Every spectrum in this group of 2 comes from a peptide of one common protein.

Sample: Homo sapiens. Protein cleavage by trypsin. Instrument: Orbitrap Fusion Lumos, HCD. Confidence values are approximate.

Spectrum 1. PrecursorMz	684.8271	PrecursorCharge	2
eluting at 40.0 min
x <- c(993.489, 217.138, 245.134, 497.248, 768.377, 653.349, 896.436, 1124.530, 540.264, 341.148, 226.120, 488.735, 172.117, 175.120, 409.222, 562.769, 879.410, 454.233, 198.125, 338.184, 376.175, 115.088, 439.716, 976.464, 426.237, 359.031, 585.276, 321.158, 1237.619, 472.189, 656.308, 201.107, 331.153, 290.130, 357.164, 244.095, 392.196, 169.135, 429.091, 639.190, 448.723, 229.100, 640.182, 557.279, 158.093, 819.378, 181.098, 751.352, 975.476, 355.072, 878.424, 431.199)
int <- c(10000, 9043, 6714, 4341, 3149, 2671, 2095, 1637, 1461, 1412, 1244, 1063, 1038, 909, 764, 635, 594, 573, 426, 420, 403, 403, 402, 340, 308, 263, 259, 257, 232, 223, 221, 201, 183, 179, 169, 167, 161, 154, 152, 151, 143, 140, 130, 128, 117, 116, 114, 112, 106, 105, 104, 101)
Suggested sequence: MLMPQDIMAYR - 99%
Peak assignments:
- 175.120: y1
- 338.184: y2
- 409.222: y3
- 540.264: y4
- 653.349: y5
- 768.377: y6
- 896.436: y7
- 448.723: y7^2
- 993.489: y8
- 497.248: y8^2
- 1124.530: y9
- 562.769: y9^2
- 1237.619: y10
- 245.134: b2
- 376.175: b3
- 158.093: y1-NH3
- 321.158: y2-NH3
- 392.196: y3-NH3
- 751.352: y6-NH3
- 878.424: y7-H2O
- 879.410: y7-NH3
- 439.716: y7-H2O^2
- 975.476: y8-H2O
- 976.464: y8-NH3
- 488.735: y8-NH3^2
- 217.138: a2
- 198.125: PQ-CO internal
- 201.107: MP-CO internal
- 226.120: PQ internal
- 229.100: MP internal
- 244.095: QD internal
- 341.148: PQD internal
- 357.164: MPQ internal
- 431.199: DIMA internal
- 454.233: PQDI internal
- 472.189: MPQD internal
- 585.276: PQDIM internal
- 656.308: PQDIMA internal

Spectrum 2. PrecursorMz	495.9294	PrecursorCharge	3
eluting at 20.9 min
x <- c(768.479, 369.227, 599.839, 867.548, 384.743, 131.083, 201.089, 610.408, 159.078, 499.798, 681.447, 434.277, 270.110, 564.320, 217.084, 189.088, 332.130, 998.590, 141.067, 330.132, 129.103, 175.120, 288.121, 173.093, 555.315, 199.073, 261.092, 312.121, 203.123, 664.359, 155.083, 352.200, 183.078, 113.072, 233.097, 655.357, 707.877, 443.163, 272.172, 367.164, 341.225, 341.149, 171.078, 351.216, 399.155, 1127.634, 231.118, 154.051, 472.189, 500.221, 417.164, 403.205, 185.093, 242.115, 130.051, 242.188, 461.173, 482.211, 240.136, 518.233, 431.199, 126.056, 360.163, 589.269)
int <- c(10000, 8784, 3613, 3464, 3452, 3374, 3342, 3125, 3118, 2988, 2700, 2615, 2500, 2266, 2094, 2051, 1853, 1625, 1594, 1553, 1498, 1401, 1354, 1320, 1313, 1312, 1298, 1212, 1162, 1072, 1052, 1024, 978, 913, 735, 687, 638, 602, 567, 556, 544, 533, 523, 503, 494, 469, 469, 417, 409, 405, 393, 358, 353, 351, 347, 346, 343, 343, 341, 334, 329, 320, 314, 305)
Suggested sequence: ASEAEMVSAIKPPR - 99%
Peak assignments:
- 175.120: y1
- 272.172: y2
- 369.227: y3
- 610.408: y5
- 681.447: y6
- 341.225: y6^2
- 768.479: y7
- 384.743: y7^2
- 867.548: y8
- 434.277: y8^2
- 998.590: y9
- 499.798: y9^2
- 1127.634: y10
- 564.320: y10^2
- 599.839: y11^2
- 664.359: y12^2
- 707.877: y13^2
- 159.078: b2
- 288.121: b3
- 351.216: y3-H2O
- 352.200: y3-NH3
- 555.315: y10-H2O^2
- 655.357: y12-H2O^2
- 141.067: b2-H2O
- 270.110: b3-H2O
- 341.149: b4-H2O
- 131.083: a2
- 173.093: EA-CO internal
- 183.078: EA-H2O internal
- 189.088: SE-CO internal
- 199.073: SE-H2O internal
- 201.089: EA internal
- 203.123: MV-CO internal
- 217.084: SE internal
- 231.118: MV internal
- 233.097: EM-CO internal
- 242.188: IK internal
- 261.092: EM internal
- 312.121: EAE-H2O internal
- 330.132: EAE internal
- 332.130: AEM internal
- 360.163: EMV internal
- 417.164: SEAE internal
- 431.199: AEMV internal
- 461.173: EAEM internal

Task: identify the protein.
B-cell lymphoma 6 protein (BCL6, P41182).

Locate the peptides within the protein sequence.
ASEAEMVSAIKPPR (127-140), MLMPQDIMAYR (148-158).

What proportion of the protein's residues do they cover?
25 of its 706 residues (4%).